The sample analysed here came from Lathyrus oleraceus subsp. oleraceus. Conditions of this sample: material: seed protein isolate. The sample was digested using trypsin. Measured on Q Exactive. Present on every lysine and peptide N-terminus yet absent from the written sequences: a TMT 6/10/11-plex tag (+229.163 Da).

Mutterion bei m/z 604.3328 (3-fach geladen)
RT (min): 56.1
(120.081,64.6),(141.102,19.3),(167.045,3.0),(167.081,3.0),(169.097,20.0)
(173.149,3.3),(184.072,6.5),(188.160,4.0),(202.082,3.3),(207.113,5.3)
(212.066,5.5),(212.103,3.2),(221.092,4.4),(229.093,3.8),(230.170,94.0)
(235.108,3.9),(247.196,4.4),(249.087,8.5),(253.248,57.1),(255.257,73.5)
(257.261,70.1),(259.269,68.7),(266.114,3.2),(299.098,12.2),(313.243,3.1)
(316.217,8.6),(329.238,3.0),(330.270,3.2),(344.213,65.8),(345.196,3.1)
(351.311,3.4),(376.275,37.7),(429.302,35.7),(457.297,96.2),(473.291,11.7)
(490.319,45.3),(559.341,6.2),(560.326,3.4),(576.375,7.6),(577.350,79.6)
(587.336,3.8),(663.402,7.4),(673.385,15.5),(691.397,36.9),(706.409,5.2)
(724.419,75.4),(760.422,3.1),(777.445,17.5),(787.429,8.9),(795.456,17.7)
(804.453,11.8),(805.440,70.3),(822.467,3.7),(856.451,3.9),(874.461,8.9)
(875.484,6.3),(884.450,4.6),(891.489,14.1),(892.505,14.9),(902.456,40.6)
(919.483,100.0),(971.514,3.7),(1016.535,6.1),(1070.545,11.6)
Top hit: NIFSNNPAFSNK
Certainty: secure
Modifications: only the fixed ones
Molecular formula: C76[13C]8H129N19[15N]2O23
Calculated monoisotopic mass: 1809.9779 Da
Precursor mass error: -0.7 ppm
Intensity explained: 74%
Backbone bonds with an ion: 10 of 11
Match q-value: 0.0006
Source protein: p54 protein (p54, O49927)
Order not shown by the fragments: F3-S4
Annotated peaks:
m/z 376.275: y1
m/z 490.319: y2
m/z 577.350: y3
m/z 724.419: y4
m/z 795.456: y5
m/z 892.505: y6
m/z 344.213: b1
m/z 457.297: b2
m/z 691.397: b4
m/z 805.440: b5
m/z 919.483: b6
m/z 1016.535: b7
m/z 473.291: y2-NH3
m/z 559.341: y3-H2O
m/z 560.326: y3-NH3
m/z 706.409: y4-H2O
m/z 777.445: y5-H2O
m/z 875.484: y6-NH3
m/z 587.336: b3-NH3
m/z 673.385: b4-H2O
m/z 787.429: b5-H2O
m/z 902.456: b6-NH3
m/z 1070.545: b8-NH3
m/z 316.217: a1
m/z 429.302: a2
m/z 576.375: a3
m/z 663.402: a4
m/z 891.489: a6
m/z 141.102: int. PA-CO
m/z 169.097: int. PA
m/z 184.072: int. SN-H2O
m/z 202.082: int. SN
m/z 207.113: int. FS-CO
m/z 212.103: int. NP
m/z 229.093: int. NN
m/z 235.108: int. FS
m/z 120.081: immonium F
m/z 230.170: whole tag